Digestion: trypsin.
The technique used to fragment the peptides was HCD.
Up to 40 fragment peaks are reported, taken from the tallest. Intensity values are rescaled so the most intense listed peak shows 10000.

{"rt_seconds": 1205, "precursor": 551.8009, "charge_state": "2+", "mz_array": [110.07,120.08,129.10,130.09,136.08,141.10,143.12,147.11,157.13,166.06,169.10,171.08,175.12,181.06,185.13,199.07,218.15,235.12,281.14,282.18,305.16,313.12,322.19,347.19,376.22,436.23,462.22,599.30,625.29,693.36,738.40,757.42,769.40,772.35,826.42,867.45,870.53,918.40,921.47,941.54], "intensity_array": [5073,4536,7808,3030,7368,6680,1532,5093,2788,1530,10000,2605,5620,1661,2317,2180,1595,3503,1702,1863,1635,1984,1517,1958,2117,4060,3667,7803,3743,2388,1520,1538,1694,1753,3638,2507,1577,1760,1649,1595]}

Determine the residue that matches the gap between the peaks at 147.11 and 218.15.
The separation is 71.04, consistent with alanine (A) at residue mass 71.04.

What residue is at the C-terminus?
Lysine (K).

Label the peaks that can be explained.
147.11 -> y1 +K; 218.15 -> y2 +A; 376.22 -> y4 +SA; 693.36 -> y7 +AM(ox)V; 169.10 -> b2 +PA; 282.18 -> b3 +L; 129.10 -> y1-18; 130.09 -> y1-17; 757.42 -> y8-64; 941.54 -> y10-64; 867.45 -> b9-18; 141.10 -> a2

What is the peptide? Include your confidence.
PALQAM(ox)VSAAK
Confidence: almost certain, 98%

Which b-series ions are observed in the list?
b2 and b3.